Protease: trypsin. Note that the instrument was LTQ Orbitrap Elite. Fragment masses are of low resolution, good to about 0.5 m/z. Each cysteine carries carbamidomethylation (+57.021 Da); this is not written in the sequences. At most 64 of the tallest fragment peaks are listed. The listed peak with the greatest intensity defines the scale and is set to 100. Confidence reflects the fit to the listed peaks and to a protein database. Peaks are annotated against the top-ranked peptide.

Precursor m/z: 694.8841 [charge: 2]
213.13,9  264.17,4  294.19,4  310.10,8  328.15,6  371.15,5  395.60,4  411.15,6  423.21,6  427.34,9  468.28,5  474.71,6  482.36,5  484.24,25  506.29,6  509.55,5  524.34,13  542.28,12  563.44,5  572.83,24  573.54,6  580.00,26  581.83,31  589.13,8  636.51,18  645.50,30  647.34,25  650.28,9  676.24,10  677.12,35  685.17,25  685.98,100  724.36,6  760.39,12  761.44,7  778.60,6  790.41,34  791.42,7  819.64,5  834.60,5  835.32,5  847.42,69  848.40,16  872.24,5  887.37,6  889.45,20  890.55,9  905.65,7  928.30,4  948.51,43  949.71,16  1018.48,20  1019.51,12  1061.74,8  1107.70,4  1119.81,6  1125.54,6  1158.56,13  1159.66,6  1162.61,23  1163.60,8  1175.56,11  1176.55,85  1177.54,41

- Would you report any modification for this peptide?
  Yes, a SILAC label on K12.

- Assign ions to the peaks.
  b2: 213.13
y2: 264.17
b4: 371.15
y3: 427.34
b5-18: 482.36
y4: 484.24
y10-18^2: 580.00
y11-18^2: 636.51
y11^2: 645.50
y5: 647.34
p-18^2: 685.98
b7-18: 724.36
y6: 760.39
y6 isotope: 761.44
b8-18: 887.37
y7: 889.45
y7 isotope: 890.55
y8: 1018.48
y8 isotope: 1019.51
b10: 1125.54
y10-18: 1158.56
y10-18 isotope: 1159.66
y10: 1176.55
y10 isotope: 1177.54

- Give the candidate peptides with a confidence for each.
  1. VLGTEELYGYLK(+4.03) - almost certain, 99%

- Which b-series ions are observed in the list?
  b2, b4 and b10.

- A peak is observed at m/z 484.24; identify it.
  The peak at m/z 484.24 is assigned to y4, which represents the last 4 residues (GYLK), charge 1+.

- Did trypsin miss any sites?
  None present.